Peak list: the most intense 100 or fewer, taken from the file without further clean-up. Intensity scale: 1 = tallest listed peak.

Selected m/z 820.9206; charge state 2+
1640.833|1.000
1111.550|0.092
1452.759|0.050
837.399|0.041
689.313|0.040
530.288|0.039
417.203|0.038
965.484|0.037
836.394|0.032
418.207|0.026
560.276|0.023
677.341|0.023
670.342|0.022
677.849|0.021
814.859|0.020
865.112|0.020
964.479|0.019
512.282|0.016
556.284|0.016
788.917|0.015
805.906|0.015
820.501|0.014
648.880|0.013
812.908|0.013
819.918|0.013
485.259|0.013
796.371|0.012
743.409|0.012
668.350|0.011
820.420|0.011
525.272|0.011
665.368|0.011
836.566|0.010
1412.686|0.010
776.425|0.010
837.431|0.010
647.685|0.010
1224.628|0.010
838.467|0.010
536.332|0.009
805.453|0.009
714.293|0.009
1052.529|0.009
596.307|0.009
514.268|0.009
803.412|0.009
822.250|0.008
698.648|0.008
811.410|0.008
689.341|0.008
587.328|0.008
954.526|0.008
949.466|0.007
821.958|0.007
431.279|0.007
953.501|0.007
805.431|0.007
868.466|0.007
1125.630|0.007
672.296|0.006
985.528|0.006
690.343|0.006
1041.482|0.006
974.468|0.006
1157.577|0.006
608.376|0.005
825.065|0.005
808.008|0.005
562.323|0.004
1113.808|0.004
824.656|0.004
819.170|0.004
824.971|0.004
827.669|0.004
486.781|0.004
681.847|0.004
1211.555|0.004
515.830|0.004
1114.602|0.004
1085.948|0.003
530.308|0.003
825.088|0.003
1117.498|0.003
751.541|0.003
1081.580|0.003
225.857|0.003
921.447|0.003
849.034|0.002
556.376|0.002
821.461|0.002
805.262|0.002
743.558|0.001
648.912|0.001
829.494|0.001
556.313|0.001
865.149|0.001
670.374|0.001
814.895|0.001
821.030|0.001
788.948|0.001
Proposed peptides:
1. STVEIFKFEEQQR (99%)
PTMs: none
Elemental formula: C73H113N19O24
Mass error: +3.7 ppm
Bond coverage: 7 of 12
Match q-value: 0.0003
Observed mass: 1639.827 Da
Stretches of unproven order: S1-T2, V3-E4, E10-R13
Peak labels: y4 (560.28) | y5 (689.31) | y6 (836.39) | y7 (964.48) | y8 (1111.55) | y8++ (556.28) | y9 (1224.63) | y11 (1452.76) | b4 (417.20) | b5 (530.29) | b6 (677.34) | b7 (805.45) | y5-NH3 (672.30) | y10-H2O++ (668.35) | b5-H2O (512.28) | precursor (1640.83)

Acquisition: The protease used was trypsin.